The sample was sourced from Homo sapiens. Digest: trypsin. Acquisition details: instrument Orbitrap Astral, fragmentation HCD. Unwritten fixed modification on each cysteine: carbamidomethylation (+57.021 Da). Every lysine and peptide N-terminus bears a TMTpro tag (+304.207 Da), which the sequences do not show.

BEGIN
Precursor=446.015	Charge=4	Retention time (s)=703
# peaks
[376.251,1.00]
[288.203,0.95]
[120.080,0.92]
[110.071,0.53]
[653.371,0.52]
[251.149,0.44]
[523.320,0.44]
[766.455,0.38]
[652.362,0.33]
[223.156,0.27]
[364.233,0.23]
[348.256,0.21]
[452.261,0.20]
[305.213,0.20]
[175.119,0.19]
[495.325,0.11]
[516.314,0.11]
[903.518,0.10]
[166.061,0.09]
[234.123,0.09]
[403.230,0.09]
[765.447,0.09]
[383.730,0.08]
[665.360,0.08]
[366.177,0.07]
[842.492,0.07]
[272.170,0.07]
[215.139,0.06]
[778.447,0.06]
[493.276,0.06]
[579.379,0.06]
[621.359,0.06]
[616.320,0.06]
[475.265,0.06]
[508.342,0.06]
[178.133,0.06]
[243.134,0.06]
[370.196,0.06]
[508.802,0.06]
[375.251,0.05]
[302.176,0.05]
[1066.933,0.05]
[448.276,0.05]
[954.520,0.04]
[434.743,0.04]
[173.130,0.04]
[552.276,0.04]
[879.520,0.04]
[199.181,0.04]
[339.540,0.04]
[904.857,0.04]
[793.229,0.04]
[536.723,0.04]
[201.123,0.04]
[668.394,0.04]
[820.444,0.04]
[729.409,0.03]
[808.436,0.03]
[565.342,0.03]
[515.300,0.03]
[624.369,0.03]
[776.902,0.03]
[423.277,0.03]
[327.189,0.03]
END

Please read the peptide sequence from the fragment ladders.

Charge 4+ and m/z 446.015 put the neutral mass of the precursor at 1780.031 Da.

From the C-terminus, the y series, with water plus one proton (19.018) as its origin:
y1 175.119: +156.101 = R
y2 288.203: +113.084 = L/I
y3 403.230: +115.027 = D
y4 516.314: +113.084 = L/I
y5 653.371: +137.057 = H
y6 766.455: +113.084 = L/I
y7 903.518: +137.063 = H
From the end of the y ladder to the whole peptide (MH+): 877.52 = a gap that this step does not resolve

For the b series, read from the N-terminus and start from a proton (1.007):
b1 376.251: +375.244 = A with the terminal +304.21
b2 523.320: +147.069 = F
b3 652.362: +129.042 = E
b4 765.447: +113.085 = L/I

Given the precursor mass, the b ion at 765.447 and the y ion at 903.518 break bonds that are 113.08 apart: L/I

The sequence assigned to this spectrum is AFELLHLHLDLR, and its computed mass is 1780.032 Da. Note that the steps do not separate L from I.

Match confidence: confident
Ions assigned: 110.071 [immonium H], 120.080 [immonium F], 175.119 [y1], 215.139 [EL-CO internal], 223.156 [LH-CO internal], 243.134 [EL internal], 251.149 [LH internal], 288.203 [y2], 305.213 [whole tag], 327.189 [y5++], 339.540 [y8+++], 348.256 [a1], 364.233 [LLH internal], 366.177 [HLD internal], 376.251 [b1], 383.730 [y6++], 403.230 [y3], 452.261 [y7++], 493.276 [ELLH internal], 495.325 [a2], 508.802 [y8++], 516.314 [y4], 523.320 [b2], 565.342 [y9++], 621.359 [y10-NH3++], 624.369 [a3], 652.362 [b3], 653.371 [y5], 765.447 [b4], 766.455 [y6], 903.518 [y7]